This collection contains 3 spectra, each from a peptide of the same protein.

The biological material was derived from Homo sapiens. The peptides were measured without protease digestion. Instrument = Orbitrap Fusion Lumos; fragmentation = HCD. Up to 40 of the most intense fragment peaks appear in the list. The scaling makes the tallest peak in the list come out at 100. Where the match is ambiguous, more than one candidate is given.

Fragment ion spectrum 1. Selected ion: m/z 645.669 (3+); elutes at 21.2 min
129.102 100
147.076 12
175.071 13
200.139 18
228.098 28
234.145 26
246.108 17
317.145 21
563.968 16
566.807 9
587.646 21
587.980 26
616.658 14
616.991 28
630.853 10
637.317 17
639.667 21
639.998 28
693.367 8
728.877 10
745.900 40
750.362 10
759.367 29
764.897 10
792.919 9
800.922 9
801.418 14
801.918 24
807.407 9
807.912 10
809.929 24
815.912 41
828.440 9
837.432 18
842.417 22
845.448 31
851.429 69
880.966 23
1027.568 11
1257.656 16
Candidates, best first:
  SSAAQTEKGGRTQSQLAKS, probability 0.99
Labelled peaks: a_2 at 147.076 | b_2 at 175.071 | internal AK at 200.139 | b_3-18 at 228.098 | y_2 at 234.145 | b_3 at 246.108 | b_4 at 317.145 | y_16^3+ at 563.968 | y_11^2+ at 566.807 | y_17^3+ at 587.646 | y_17^3+ M+1 at 587.980 | y_18^3+ at 616.658 | y_18^3+ M+1 at 616.991 | y_12^2+ at 630.853 | precursor-18^3+ at 639.667 | precursor-17^3+ at 639.998 | y_14^2+ at 745.900 | b_15-18^2+ at 750.362 | b_15^2+ at 759.367 | y_15-18^2+ at 800.922 | y_15-17^2+ at 801.418 | y_15-17^2+ M+1 at 801.918 | y_15^2+ at 809.929 | b_16^2+ at 815.912 | y_16^2+ at 845.448 | b_17^2+ at 851.429 | y_17^2+ at 880.966

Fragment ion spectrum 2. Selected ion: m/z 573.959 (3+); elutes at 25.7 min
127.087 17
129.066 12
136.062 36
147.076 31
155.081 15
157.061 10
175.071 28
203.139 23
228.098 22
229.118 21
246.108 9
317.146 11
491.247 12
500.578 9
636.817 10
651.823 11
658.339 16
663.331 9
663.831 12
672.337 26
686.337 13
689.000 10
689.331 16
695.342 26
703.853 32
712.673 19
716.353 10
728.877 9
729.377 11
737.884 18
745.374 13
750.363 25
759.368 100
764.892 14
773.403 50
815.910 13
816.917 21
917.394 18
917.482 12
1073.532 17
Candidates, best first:
  SSAAQTEKGGRTQSQLA, probability 0.99
Labelled peaks: a_2 at 147.076 | b_2-18 at 157.061 | b_2 at 175.071 | y_2 at 203.139 | b_3-18 at 228.098 | b_3 at 246.108 | b_4 at 317.146 | b_13^2+ at 651.823 | b_14-18^2+ at 686.337 | b_14^2+ at 695.342 | y_14-18^2+ at 728.877 | y_14-17^2+ at 729.377 | y_14^2+ at 737.884 | b_15-18^2+ at 750.363 | b_15^2+ at 759.368 | y_15-17^2+ at 764.892 | y_15^2+ at 773.403 | b_16^2+ at 815.910 | y_16^2+ at 816.917 | y_9 at 917.482 | b_11 at 1073.532

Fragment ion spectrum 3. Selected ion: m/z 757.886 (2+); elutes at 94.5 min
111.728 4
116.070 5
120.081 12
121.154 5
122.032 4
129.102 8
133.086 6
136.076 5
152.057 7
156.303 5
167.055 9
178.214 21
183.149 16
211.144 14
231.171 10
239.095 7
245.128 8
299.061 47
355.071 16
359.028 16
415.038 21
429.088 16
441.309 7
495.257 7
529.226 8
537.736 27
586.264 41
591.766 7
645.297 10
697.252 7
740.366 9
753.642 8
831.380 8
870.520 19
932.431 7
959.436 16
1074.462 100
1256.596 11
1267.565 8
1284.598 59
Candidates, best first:
  RPEFDWQDPLVL, probability 0.99
Labelled peaks: imm F at 120.081 | internal PL-28 at 183.149 | internal PL at 211.144 | y_2 at 231.171 | y_4 at 441.309 | b_8-17^2+ at 529.226 | b_8^2+ at 537.736 | b_9^2+ at 586.264 | b_5 at 645.297 | b_6 at 831.380 | b_7 at 959.436 | b_8 at 1074.462 | b_10-17 at 1267.565 | b_10 at 1284.598

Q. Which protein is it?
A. Glutaryl-CoA dehydrogenase, mitochondrial (GCDH, Q92947).

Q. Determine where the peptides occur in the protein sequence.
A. SSAAQTEKGGRTQSQLA (25-41), SSAAQTEKGGRTQSQLAKS (25-43), RPEFDWQDPLVL (45-56).

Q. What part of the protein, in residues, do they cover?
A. The sequence coverage is 31 of 438 residues, equal to 7%.